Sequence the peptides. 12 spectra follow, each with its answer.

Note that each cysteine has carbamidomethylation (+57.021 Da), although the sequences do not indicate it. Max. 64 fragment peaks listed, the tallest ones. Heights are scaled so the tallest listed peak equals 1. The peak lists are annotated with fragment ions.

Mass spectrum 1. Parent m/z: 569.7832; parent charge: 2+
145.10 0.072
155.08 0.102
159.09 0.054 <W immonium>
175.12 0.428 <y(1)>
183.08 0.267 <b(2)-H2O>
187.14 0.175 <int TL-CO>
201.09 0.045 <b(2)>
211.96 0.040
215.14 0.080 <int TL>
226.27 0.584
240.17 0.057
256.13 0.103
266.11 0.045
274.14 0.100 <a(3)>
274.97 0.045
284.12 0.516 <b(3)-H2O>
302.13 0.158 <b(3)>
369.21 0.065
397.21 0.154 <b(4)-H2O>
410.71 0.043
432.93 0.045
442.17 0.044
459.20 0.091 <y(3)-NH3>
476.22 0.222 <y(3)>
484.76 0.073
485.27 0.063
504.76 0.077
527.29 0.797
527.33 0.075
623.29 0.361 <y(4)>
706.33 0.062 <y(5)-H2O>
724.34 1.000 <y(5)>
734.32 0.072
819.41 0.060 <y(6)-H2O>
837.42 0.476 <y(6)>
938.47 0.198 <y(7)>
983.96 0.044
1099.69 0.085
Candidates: {"[+42.0106]-SATLTFWDR": 0.90}

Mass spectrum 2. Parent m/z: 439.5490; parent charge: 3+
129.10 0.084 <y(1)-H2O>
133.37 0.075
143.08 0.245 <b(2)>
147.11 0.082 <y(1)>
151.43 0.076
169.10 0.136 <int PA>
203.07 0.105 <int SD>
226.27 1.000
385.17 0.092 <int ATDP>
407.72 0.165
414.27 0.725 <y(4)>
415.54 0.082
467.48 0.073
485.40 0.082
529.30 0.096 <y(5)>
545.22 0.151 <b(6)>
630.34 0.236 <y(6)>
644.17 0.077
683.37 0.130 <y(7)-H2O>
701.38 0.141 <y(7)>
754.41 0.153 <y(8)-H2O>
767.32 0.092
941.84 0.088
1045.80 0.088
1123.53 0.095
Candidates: {"AAASDEAATDPAVK": 0.99}

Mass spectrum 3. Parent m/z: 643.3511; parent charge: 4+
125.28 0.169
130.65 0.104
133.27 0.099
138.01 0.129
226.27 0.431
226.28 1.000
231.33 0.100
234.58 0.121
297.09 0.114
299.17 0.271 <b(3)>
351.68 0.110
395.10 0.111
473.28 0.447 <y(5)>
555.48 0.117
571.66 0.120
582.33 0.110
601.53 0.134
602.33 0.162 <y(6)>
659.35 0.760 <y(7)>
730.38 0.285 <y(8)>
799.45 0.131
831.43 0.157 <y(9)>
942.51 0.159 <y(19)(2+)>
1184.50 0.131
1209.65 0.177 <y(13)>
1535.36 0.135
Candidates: {"IGQIM[+15.9949]KPNTPHKPLPATAGEGAVAR": 0.90}

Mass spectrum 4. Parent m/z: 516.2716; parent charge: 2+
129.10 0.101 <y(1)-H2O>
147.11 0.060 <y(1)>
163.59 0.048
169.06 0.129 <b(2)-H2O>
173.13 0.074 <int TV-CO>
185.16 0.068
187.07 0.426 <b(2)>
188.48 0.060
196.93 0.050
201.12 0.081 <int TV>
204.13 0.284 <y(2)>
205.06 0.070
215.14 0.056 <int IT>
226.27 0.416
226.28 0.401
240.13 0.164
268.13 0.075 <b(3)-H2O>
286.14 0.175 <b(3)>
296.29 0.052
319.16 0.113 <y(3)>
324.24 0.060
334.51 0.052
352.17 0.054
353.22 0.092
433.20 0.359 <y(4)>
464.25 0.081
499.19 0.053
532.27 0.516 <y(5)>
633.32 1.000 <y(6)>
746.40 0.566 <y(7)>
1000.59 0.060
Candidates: {"EGVITVNDGK": 0.99}

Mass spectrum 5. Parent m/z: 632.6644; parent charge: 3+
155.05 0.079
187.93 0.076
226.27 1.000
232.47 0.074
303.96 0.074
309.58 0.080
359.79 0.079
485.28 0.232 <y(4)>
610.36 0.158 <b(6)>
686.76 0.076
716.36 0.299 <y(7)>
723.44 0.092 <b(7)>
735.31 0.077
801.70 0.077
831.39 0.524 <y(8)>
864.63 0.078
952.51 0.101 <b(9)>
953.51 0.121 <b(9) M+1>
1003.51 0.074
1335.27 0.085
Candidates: {"KEPVGVIDNIDGSSPNVR": 0.90}

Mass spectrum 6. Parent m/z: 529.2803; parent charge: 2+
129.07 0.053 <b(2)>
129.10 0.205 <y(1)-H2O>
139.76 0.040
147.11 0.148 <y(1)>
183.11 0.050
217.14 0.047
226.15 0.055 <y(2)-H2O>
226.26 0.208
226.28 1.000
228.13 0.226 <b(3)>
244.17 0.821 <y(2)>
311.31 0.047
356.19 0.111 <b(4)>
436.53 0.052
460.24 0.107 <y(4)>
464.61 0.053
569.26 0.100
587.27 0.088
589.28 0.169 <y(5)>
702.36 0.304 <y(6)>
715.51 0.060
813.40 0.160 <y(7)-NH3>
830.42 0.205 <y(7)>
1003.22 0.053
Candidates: {"AGVQIETDPK": 0.99}

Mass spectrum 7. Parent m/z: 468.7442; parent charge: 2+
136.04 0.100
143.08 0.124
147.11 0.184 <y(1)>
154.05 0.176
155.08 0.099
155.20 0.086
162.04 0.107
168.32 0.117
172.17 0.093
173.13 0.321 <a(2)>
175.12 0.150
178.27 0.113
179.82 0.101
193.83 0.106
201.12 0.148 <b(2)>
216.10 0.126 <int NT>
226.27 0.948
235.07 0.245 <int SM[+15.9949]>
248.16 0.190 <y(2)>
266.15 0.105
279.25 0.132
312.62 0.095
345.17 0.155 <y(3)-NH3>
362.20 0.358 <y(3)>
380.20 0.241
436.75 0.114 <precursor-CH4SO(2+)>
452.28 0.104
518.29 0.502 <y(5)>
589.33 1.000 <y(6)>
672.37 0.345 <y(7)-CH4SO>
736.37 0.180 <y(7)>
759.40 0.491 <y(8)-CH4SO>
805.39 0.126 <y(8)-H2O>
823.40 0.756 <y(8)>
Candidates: {"ISM[+15.9949]AGVNTK": 0.99}

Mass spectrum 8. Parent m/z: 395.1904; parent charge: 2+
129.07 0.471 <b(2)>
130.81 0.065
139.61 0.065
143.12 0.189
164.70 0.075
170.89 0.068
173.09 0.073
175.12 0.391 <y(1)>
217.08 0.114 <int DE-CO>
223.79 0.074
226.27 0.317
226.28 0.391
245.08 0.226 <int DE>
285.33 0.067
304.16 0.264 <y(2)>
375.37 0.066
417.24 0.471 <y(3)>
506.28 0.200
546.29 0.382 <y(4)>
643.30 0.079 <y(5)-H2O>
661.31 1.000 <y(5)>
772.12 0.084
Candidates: {"GADELER": 0.99}

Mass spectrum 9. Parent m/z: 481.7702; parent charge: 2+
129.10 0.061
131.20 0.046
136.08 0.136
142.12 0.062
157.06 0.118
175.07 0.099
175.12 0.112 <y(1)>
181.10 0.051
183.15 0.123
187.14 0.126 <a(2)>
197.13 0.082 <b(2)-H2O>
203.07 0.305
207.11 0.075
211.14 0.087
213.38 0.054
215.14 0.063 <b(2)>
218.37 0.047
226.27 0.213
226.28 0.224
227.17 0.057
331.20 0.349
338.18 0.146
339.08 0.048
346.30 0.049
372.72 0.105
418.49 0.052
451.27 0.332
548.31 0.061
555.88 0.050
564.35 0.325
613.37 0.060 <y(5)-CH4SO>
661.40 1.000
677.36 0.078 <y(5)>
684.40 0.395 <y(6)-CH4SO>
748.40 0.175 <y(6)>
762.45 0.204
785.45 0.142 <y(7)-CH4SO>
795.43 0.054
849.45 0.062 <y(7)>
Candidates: {"LTAELIM[+15.9949]R": 0.90}

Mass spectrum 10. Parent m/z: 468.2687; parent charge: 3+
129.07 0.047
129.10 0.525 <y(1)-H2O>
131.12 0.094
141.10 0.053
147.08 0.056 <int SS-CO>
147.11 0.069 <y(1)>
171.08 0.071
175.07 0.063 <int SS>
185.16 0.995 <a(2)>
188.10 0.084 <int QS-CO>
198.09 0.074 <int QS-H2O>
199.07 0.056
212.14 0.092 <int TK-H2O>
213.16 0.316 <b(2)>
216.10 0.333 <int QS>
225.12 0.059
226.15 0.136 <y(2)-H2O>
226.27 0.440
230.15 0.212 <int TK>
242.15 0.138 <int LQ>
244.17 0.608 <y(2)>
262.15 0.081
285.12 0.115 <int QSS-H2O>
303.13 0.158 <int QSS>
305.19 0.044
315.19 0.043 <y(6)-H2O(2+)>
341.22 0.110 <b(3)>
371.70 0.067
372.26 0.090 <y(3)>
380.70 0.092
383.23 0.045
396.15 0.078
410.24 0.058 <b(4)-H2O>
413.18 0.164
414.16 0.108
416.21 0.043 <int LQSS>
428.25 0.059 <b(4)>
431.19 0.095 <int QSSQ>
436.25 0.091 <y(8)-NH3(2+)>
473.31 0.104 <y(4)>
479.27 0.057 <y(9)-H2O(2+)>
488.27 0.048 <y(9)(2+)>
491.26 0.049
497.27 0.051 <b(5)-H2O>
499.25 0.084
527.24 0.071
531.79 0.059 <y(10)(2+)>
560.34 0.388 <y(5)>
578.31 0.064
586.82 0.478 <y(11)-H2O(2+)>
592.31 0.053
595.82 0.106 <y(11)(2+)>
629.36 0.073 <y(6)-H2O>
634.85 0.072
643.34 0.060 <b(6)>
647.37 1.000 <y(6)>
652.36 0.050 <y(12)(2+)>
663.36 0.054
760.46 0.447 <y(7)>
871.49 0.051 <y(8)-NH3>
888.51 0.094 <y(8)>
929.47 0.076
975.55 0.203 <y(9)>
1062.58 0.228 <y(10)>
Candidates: {"VLQSSQISSTKPK": 0.99}

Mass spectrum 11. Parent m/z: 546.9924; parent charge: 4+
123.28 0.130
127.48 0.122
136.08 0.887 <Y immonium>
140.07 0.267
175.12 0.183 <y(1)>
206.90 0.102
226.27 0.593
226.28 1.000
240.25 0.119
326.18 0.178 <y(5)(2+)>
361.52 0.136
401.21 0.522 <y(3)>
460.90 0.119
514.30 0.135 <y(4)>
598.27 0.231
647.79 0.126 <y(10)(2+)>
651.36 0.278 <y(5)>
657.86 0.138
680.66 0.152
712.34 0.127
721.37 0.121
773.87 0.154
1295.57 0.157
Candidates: {"ETYCSHIGYEYMHIPER": 0.90}

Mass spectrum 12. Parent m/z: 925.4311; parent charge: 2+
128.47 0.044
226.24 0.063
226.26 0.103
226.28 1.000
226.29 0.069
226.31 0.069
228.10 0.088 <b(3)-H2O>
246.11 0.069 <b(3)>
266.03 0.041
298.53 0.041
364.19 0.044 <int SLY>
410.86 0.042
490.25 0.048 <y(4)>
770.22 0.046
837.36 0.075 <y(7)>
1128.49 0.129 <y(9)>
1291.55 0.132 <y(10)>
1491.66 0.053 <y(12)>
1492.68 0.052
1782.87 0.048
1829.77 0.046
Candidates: {"STGISLYYQMTDDDLK": 0.90}

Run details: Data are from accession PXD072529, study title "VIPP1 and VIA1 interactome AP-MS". Organisms in this study: Synechocystis sp. PCC 6803 and Chlamydomonas reinhardtii. Sample details: extract: co-immunoprecipitation eluate, in-gel trypsin digest. Proteins were digested with trypsin. Ions fragmented via HCD.